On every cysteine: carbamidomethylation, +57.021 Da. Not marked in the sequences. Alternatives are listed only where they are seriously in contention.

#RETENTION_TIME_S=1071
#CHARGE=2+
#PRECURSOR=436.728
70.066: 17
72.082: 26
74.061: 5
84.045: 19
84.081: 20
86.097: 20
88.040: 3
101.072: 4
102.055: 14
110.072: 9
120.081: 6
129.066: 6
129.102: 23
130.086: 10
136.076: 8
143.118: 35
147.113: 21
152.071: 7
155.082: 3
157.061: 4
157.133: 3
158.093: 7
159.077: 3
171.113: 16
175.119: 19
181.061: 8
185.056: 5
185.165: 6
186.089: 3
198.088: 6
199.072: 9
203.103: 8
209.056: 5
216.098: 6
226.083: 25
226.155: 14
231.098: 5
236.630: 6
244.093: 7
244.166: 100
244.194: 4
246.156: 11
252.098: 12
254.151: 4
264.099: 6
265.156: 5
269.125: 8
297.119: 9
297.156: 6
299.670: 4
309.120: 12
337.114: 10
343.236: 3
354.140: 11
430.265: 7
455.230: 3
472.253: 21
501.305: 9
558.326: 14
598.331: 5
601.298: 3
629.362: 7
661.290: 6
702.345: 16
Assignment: ENAGASVPK
Confidence: 0.99
Could also be: none close
Calculated monoisotopic mass: 871.4399 Da | Cleavages seen: 7 of 8 | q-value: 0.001 | Protein match: Ribonucleoside-diphosphate reductase small chain (rnr-2, P42170) | Protein positions: 12-20 | Neutral mass: 871.441 Da | Order not shown by the fragments: E1-N2
Fragment assignments:
- 244.166: y2
- 72.082: V immonium
- 226.083: b2-H2O
- 129.102: y1-H2O
- 147.113: y1
- 84.081: K-NH3 immonium
- 84.045: E-H2O immonium
- 70.066: P immonium
- 102.055: a1
- 226.155: y2-H2O
- 558.326: y6
- 354.140: b4-H2O
- 130.086: y1-NH3
- 297.119: b3-H2O
- 501.305: y5
- 430.265: y4
- 244.093: b2
- 629.362: y7
- 216.098: a2
- 343.236: y3

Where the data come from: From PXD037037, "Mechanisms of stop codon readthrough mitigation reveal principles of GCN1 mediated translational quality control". The study covers Caenorhabditis elegans and Homo sapiens. Enzymatic digestion was performed using trypsin. Tandem mass spectra were obtained on Q Exactive HF by means of HCD fragmentation.